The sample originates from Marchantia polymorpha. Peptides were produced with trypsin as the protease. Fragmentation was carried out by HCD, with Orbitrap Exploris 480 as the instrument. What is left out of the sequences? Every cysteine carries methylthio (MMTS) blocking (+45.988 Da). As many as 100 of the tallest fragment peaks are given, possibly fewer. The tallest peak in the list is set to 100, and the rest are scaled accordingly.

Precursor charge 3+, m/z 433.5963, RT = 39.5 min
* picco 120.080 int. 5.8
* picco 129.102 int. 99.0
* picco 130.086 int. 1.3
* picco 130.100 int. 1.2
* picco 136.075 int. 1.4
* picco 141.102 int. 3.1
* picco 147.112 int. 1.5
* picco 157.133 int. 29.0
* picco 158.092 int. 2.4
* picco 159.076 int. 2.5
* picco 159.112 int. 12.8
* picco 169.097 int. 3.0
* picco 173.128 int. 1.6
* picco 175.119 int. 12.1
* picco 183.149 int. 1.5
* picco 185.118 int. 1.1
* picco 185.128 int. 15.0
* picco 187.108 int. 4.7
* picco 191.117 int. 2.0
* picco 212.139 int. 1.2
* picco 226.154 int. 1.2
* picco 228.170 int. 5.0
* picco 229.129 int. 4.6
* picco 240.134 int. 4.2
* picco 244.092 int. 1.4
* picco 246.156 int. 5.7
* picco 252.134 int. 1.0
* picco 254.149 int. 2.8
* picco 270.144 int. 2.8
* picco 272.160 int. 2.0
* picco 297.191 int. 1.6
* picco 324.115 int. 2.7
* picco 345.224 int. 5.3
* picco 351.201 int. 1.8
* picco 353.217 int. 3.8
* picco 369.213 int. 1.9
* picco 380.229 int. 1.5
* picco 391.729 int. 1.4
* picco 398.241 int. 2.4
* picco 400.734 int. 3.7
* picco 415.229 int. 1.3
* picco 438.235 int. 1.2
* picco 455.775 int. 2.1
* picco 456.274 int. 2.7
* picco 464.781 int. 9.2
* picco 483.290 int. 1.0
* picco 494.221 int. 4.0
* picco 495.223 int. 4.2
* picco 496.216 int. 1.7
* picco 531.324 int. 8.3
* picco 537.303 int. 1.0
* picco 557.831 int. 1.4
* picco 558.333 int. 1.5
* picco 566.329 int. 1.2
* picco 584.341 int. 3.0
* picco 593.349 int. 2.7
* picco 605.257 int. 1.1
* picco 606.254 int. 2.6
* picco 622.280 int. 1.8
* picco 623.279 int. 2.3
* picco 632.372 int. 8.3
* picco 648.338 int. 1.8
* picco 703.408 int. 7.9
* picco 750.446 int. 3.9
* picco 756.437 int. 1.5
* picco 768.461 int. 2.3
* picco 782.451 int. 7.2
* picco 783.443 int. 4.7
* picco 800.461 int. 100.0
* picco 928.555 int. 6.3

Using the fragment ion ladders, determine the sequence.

The neutral mass calculated from the precursor m/z 433.5963 and charge 3+ is 1297.767 Da.

For the y series, read from the C-terminus and start from water plus a proton (19.018):
y1 175.119: +156.101 = R
y2 246.156: +71.037 = A
y3 345.224: +99.068 = V
y5 531.324: +186.100 = a gap that could be S + V
y6 632.372: +101.048 = T
y7 703.408: +71.036 = A
y8 800.461: +97.053 = P
y9 928.555: +128.094 = K
End of the y ladder to MH+: 370.22 = an open gap

b series, N-terminal end first, starting from the mass of a proton (1.007):
b2 185.128: +184.121 = a gap that could be A + L/I
b3 272.160: +87.032 = S
b? 768.461: +496.301 = an open gap

The complement of y 928.555 lies 99.07 from b 272.160: V

These singly charged ions give only part of the sequence: {184.121}SVKPAT{186.100}VAR.

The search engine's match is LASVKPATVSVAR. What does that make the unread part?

184.121 Da is LA, whose residues add up to 184.121.
186.100 Da is VS, whose residues add up to 186.100.
Total: 1297.772 Da calculated, 1297.767 Da from the precursor.

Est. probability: 99%
What each peak is: 141.10 internal-PA-CO, 157.13 a2, 158.09 y1-NH3, 159.08 internal-AS, 159.11 internal-SV-CO, 169.10 internal-PA, 175.12 y1, 185.13 b2, 187.11 internal-SV, 226.15 internal-KP, 228.17 internal-VK, 229.13 y2-NH3, 246.16 y2, 252.13 internal-PAT-H2O, 254.15 b3-H2O, 270.14 internal-PAT, 272.16 b3, 297.19 internal-KPA, 345.22 y3, 353.22 b4-H2O, 369.21 internal-PATV, 391.73 y8-H2O++, 398.24 internal-KPAT, 400.73 y8++, 415.23 y4-NH3, 455.78 y9-H2O++, 464.78 y9++, 531.32 y5, 557.83 y11++, 558.33 y11++ 13C, 584.34 y12-H2O++, 593.35 y12++, 632.37 y6, 703.41 y7, 750.45 b8-H2O, 768.46 b8, 782.45 y8-H2O, 800.46 y8, 928.56 y9